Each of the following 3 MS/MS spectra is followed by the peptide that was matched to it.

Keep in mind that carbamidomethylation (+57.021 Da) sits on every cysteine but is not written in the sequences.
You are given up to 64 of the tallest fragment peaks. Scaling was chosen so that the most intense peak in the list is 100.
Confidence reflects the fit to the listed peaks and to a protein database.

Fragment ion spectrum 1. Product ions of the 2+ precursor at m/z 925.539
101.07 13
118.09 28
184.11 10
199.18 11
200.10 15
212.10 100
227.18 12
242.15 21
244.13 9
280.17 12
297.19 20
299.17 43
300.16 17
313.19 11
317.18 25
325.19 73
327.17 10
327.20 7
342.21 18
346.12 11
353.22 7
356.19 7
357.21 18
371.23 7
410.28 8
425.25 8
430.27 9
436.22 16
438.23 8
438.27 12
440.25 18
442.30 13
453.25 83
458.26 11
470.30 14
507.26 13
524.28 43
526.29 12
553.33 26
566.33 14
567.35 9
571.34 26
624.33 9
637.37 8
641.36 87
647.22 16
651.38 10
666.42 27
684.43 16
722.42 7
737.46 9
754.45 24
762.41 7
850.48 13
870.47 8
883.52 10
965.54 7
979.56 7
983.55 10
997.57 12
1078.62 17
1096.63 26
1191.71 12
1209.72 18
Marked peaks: 101.07 Q immonium, 118.09 y_1, 199.18 a_2, 227.18 b_2, 244.13 int. SGV, 299.17 y_3-H2O, 300.16 y_3-NH3, 313.19 int. IAQ, 317.18 y_3, 325.19 int. LPN, 327.20 int. GGVL, 353.22 b_4-H2O, 356.19 int. NIQ, 357.21 int. LSGV, 371.23 b_4, 430.27 y_4, 438.27 int. LPNI, 442.30 a_5, 453.25 int. PNIQ, 470.30 b_5, 524.28 int. PNIQA, 553.33 b_6-H2O, 571.34 b_6, 624.33 y_6-NH3, 641.36 y_6, 666.42 b_7-H2O, 684.43 b_7, 737.46 b_8-H2O, 754.45 y_7, 883.52 b_9, 979.56 b_11-H2O, 997.57 b_11, 1078.62 b_12-H2O, 1096.63 b_12, 1191.71 b_13-H2O, 1209.72 b_13
Candidate sequences:
- LLSGVTIAQGGVLPNIQAV 99%

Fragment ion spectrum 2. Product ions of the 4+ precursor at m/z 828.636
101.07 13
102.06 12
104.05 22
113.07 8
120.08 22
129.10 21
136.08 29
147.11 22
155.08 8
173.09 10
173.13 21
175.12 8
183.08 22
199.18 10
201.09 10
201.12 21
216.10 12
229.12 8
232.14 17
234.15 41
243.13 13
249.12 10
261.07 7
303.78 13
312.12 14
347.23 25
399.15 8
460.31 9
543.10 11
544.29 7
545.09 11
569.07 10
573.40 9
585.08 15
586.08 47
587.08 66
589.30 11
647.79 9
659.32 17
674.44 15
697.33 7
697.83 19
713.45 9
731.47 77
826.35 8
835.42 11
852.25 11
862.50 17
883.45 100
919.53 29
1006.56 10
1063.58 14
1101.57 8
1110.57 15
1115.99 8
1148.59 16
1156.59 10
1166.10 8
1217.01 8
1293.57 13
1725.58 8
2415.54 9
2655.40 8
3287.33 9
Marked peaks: 101.07 Q immonium, 102.06 a_1, 104.05 M immonium, 120.08 F immonium, 129.10 y_1-H2O, 147.11 y_1, 173.09 a_2, 183.08 b_2-H2O, 201.09 b_2, 216.10 int. GGT, 234.15 y_2, 312.12 b_3-H2O, 347.23 y_3, 399.15 b_4-H2O, 460.31 y_4, 573.40 y_5, 674.44 y_6, 713.45 y_7-H2O, 731.47 y_7, 852.25 b_7, 862.50 y_8, 919.53 y_9, 1006.56 y_10, 1063.58 y_11, 1101.57 y_23-NH3 2+, 1115.99 b_21-H2O 2+, 1217.01 b_24-NH3 2+
Candidate sequences:
- EAESCDCLQGFQLTHSLGGGTGSGMGTLLISK 90%

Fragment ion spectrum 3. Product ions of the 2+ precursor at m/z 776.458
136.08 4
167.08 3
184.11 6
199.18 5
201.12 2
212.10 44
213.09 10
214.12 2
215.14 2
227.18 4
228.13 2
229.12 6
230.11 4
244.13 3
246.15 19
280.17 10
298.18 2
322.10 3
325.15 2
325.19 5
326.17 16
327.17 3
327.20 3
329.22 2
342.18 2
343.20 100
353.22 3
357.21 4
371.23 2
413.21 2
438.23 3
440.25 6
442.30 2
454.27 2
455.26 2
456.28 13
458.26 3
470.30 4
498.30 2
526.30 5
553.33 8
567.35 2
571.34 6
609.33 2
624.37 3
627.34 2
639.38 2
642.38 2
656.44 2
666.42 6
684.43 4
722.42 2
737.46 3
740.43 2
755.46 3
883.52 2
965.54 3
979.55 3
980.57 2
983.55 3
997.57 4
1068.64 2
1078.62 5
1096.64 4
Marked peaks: 184.11 int. PN-CO, 199.18 a_2, 201.12 int. LS, 212.10 int. PN, 214.12 int. GGV, 215.14 int. TI, 227.18 b_2, 228.13 y_2-H2O, 229.12 y_2-NH3, 244.13 int. SGV, 246.15 y_2, 325.19 y_3-H2O, 326.17 y_3-NH3, 327.20 int. GGVL, 342.18 int. QGGV, 343.20 y_3, 353.22 b_4-H2O, 357.21 int. LSGV, 371.23 b_4, 442.30 a_5, 456.28 y_4, 470.30 b_5, 553.33 b_6-H2O, 571.34 b_6, 666.42 b_7-H2O, 684.43 b_7, 737.46 b_8-H2O, 755.46 b_8, 883.52 b_9, 979.55 b_11-H2O, 997.57 b_11, 1068.64 a_12, 1078.62 b_12-H2O, 1096.64 b_12
Candidate sequences:
- LLSGVTIAQGGVLPNI 99%

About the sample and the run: Proteomic profiling of the invasive, bloom-forming jellyfish Phyllorhiza punctata across three tissues (oral arms, gonads, mantle) from aquarium-maintained adult specimens, integrated with transcriptome data to describe tissue-specific functions, venom components such as jellyfish toxins and phospholipase A2, and antimicrobial peptide candidates. One run per tissue. Tissues lysed in SDT buffer with sonication and heating, FASP with urea, iodoacetamide alkylation, trypsin digestion, desalting; nanoLC C18 (25 cm) 90 min gradient, Q Exactive HF positive mode, data-dependent top-15; spectral counting. Conditions of this sample: organism: Phyllorhiza punctata; material: gonads; setting: aquarium-maintained adults. Enzyme: trypsin. These spectra were measured on Q Exactive HF.